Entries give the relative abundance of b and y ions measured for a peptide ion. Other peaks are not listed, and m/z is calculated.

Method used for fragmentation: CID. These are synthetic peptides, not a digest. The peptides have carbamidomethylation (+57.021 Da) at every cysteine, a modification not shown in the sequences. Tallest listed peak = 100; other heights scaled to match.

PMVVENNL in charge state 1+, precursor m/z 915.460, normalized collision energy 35
556.280		100 "b5"
784.366		100 "b7"
670.323		98 "b6"
427.237		51 "b4"
588.299		42 "y5"
328.169		33 "b3"
687.367		23 "y6"
489.230		17 "y4"
360.188		7 "y3"
818.408		6 "y7"

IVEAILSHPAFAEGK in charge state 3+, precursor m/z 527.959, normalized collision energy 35
685.359		100 "y13^2"
620.838		12 "y12^2"
734.893		8 "y14^2"
585.319		7 "y11^2"
213.160		6 "b2"
472.235		5 "y9^2"
428.719		4 "y8^2"
719.372		3 "y7"
342.202		2 "b3"
360.190		2 "y7^2"
413.239		2 "b4"
639.408		2 "b6"

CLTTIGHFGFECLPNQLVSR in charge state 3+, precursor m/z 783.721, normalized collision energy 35
813.458		100 "y7"
1038.520		55 "y18^2"
768.852		36 "b13^2"
712.310		28 "b12^2"
880.930		21 "y15^2"
407.233		20 "y7^2"
1044.506		20 "b18^2"
987.996		19 "y17^2"
937.473		15 "y16^2"
926.542		11 "y8"
938.429		11 "b16^2"
994.971		11 "b17^2"
716.405		9 "y6"
632.295		8 "b11^2"
1536.697		8 "b13"
1086.572		7 "y9"
1088.022		7 "b19^2"
463.775		6 "y8^2"
710.356		6 "y12^2"
361.219		5 "y3"
474.303		5 "y4"
602.362		5 "y5"
1263.583		5 "b11"
262.151		4 "y2"
274.122		4 "b2"
375.170		4 "b3"
543.790		4 "y9^2"
874.400		4 "b15^2"
1134.540		4 "b10"
567.774		3 "b10^2"
589.301		3 "b5"
608.311		3 "y10^2"
646.323		3 "b6"
817.379		3 "b14^2"
852.420		3 "y14^2"
494.239		2 "b9^2"
930.450		2 "b8"
987.472		2 "b9"
1215.615		2 "y10"
1423.613		2 "b12"
476.217		1 "b4"
1419.705		1 "y12"

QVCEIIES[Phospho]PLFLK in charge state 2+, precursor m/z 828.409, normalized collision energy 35
764.380		100 "y12^2"
784.400		71 "y6"
1026.527		60 "y8"
617.402		41 "y5"
743.376		24 "b6"
913.443		22 "y7"
1139.611		22 "y9"
714.846		20 "y11^2"
407.265		19 "y3"
630.292		17 "b5"
872.418		11 "b7"
1428.684		10 "y11"
260.197		9 "y2"
634.831		7 "y10^2"
1509.706		7 "b12"
517.208		6 "b4"
570.309		6 "y9^2"
1396.622		6 "b11"
520.349		5 "y4"
1039.417		5 "b8"
1249.553		5 "b10"
388.165		4 "b3"
1268.654		4 "y10"
1527.753		3 "y12"
1136.469		2 "b9"

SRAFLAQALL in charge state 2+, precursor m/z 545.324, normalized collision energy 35
479.777		100 "b9^2"
501.808		32 "y9^2"
845.463		18 "b8"
423.235		13 "b8^2"
444.282		10 "y4"
846.508		10 "y8"
245.186		9 "y2"
462.246		8 "b4"
958.547		8 "b9"
387.716		6 "b7^2"
774.426		6 "b7"
646.367		4 "b6"
316.223		3 "y3"
515.319		3 "y5"
575.330		3 "b5"
244.140		2 "b2"
315.178		2 "b3"
775.471		2 "y7"

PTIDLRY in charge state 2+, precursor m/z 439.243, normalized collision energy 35
679.377		100 "y5"
451.266		93 "y3"
427.219		53 "b4"
566.293		48 "y4"
780.425		42 "y6"
199.108		33 "b2"
348.706		24 "b6^2"
182.081		9 "y1"
696.404		6 "b6"
312.192		4 "b3"
338.182		4 "y2"
340.192		2 "y5^2"
540.303		1 "b5"

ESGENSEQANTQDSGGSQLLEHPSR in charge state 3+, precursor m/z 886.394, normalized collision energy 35
962.959		100 "y18^2"
863.411		98 "y16^2"
898.930		92 "y17^2"
1070.996		89 "y20^2"
1027.480		72 "y19^2"
1128.018		63 "y21^2"
806.390		27 "y15^2"
691.837		23 "y13^2"
634.323		19 "y12^2"
755.866		18 "y14^2"
496.263		17 "y4"
1221.050		13 "y23^2"
359.204		12 "y3"
625.305		12 "y5"
738.389		12 "y6"
590.807		8 "y11^2"
533.786		5 "y9^2"
861.322		5 "b8"
426.240		4 "y7^2"
733.263		4 "b7"
1192.539		4 "y22^2"
1267.639		4 "y12"
369.698		3 "y6^2"
562.296		3 "y10^2"
851.473		3 "y7"
932.359		3 "b9"
403.146		2 "b4"
517.189		2 "b5"
979.532		2 "y8"
1046.402		2 "b10"
1123.585		2 "y10"
1390.535		2 "b13"
274.103		1 "b3"
490.270		1 "y8^2"
604.221		1 "b6"
1147.450		1 "b11"
1180.607		1 "y11"
1382.666		1 "y13"

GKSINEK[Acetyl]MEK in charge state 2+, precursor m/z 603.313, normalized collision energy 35
1020.503		100 "y8"
820.387		43 "y6"
577.301		28 "y4"
933.471		28 "y7"
1059.514		18 "b9"
186.124		12 "b2"
706.344		12 "y5"
930.471		8 "b8"
574.803		7 "y9^2"
407.196		6 "y3"
629.325		6 "b6"
386.240		5 "b4"
799.431		5 "b7"
273.156		3 "b3"
276.155		3 "y2"
500.283		2 "b5"
530.261		1 "b9^2"

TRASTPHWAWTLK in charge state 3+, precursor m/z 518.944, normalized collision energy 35
804.440		100 "y6"
504.754		89 "b9^2"
376.196		79 "b7^2"
618.361		56 "y5"
469.236		39 "b8^2"
648.318		37 "b11^2"
751.385		33 "b7"
597.794		18 "b10^2"
704.860		16 "b12^2"
547.324		15 "y4"
471.253		12 "y7^2"
649.338		11 "y11^2"
307.666		10 "b6^2"
570.303		9 "y9^2"
361.245		8 "y3"
614.326		8 "b6"
941.499		6 "y7"
260.197		5 "y2"
416.225		5 "b4"
258.156		4 "b2"
613.819		3 "y10^2"
937.464		3 "b8"
259.140		2 "b5^2"
309.684		2 "y5^2"
329.193		2 "b3"
402.724		2 "y6^2"
1008.501		2 "b9"
1038.552		2 "y8"
147.113		1 "y1"
274.166		1 "y4^2"

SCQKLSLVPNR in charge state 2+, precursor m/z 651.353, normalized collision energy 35
386.215		100 "y3"
685.399		87 "y6"
798.483		67 "y7"
916.492		58 "b8"
485.283		37 "y4"
617.308		37 "b5"
926.578		22 "y8"
598.367		17 "y5"
817.424		13 "b7"
504.223		12 "b4"
704.340		10 "b6"
248.070		9 "b2"
1054.637		9 "y9"
376.129		8 "b3"
527.822		7 "y9^2"
607.837		4 "y10^2"
463.793		3 "y8^2"
289.162		2 "y2"
299.687		2 "y5^2"
352.673		2 "b6^2"
1127.588		2 "b10"

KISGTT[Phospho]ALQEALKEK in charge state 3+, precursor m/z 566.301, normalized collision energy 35
728.358		100 "y13^2"
784.900		56 "y14^2"
717.414		30 "y6"
515.301		25 "y9^2"
845.473		13 "y7"
517.334		12 "y4"
588.372		12 "y5"
739.339		12 "b7"
775.895		12 "b14^2"
684.842		10 "y12^2"
852.423		10 "b8"
423.240		9 "y7^2"
479.782		9 "y8^2"
404.250		7 "y3"
276.155		6 "y2"
242.186		5 "b2"
386.240		5 "b4"
490.744		4 "b9^2"
711.374		4 "b13^2"
294.689		3 "y5^2"
359.211		3 "y6^2"
426.715		3 "b8^2"
487.287		3 "b5"
590.784		3 "b11^2"
668.302		3 "b6"
1029.594		3 "y9"
329.218		2 "b3"
555.266		2 "b10^2"
656.331		2 "y11^2"
958.557		2 "y8"
980.481		2 "b9"
334.654		1 "b6^2"
605.808		1 "y10^2"
647.326		1 "b12^2"
1293.645		1 "b12"

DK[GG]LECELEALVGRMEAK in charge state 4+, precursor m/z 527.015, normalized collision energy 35
552.298		100 "y10^2"
608.840		85 "y11^2"
487.776		74 "y9^2"
502.587		50 "y13^3"
501.732		39 "b7^2"
583.295		32 "y15^3"
445.190		25 "b6^2"
753.376		23 "y13^2"
673.361		22 "y12^2"
406.229		20 "y11^3"
471.256		20 "b3"
452.258		17 "y8^2"
889.372		15 "b6"
358.172		14 "b2"
566.253		13 "b8^2"
395.716		12 "y7^2"
600.299		11 "b4"
346.181		10 "y6^2"
380.668		8 "b5^2"
543.275		8 "b13^3"
601.772		7 "b9^2"
653.648		6 "b16^3"
218.150		5 "y2"
545.601		5 "y14^3"
658.314		5 "b10^2"
760.329		5 "b5"
300.653		4 "b4^2"
478.233		4 "y4"
629.969		4 "b15^3"
707.848		4 "b11^2"
368.534		3 "y10^3"
449.243		3 "y12^3"
301.841		2 "y8^3"
634.334		2 "y5"
736.359		2 "b12^2"
691.356		1 "y6"
1002.456		1 "b7"